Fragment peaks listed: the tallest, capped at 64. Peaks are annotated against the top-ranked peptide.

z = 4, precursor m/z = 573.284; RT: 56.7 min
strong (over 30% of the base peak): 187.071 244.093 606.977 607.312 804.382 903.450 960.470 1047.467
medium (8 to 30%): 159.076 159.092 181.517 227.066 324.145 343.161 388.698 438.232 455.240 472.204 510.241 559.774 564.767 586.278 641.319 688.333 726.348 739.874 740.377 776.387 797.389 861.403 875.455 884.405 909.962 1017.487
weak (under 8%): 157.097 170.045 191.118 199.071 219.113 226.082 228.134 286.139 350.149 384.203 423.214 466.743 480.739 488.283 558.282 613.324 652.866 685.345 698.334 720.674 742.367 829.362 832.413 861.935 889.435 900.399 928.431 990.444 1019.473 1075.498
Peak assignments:
| m/z | ion |
|---|---|
| 488.283 | y4 |
| 739.874 | y12²⁺ |
| 797.389 | y13²⁺ +D |
| 909.962 | y15²⁺ +PK |
| 606.977 | y15³⁺ |
| 688.333 | y17³⁺ +ED |
| 726.348 | y18³⁺ +N |
| 228.134 | b2 +IN |
| 472.204 | b4 +ED |
| 586.278 | y5-NH3 |
| 861.403 | y7-NH3 |
| 990.444 | y8-NH3 |
| 698.334 | b12-NH3²⁺ |
| 607.312 | y15³⁺ M+1 |
| 740.377 | y12²⁺ M+1 |
First choice: INEDPKDAMLREFQDEIAR
Conf.: probable, 90%
Elemental formula: C97H156N28O34S
Matched intensity: 21%
Bonds covered: 6 of 18
Residues whose order the peaks leave open: E3-D4, P5-K6, A8-D15, E16-R19

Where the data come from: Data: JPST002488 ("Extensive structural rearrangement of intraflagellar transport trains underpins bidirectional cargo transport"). Organism of origin: Chlamydomonas reinhardtii. The sample: strain: CC-4422 (dhc1b-3, mt+); genotype: dhc1b-3 temperature-sensitive dynein-2 heavy chain mutant; material: cilia; treatment: 34 °C for 10 hours, in situ DSSO cross-linking; medium: Tris-acetate-phosphate (TAP); extract: DSSO cross-linked peptides, size exclusion chromatography fraction; fraction: SEC C4. Enzyme used for proteolysis: trypsin. Instrument of acquisition: Orbitrap Eclipse.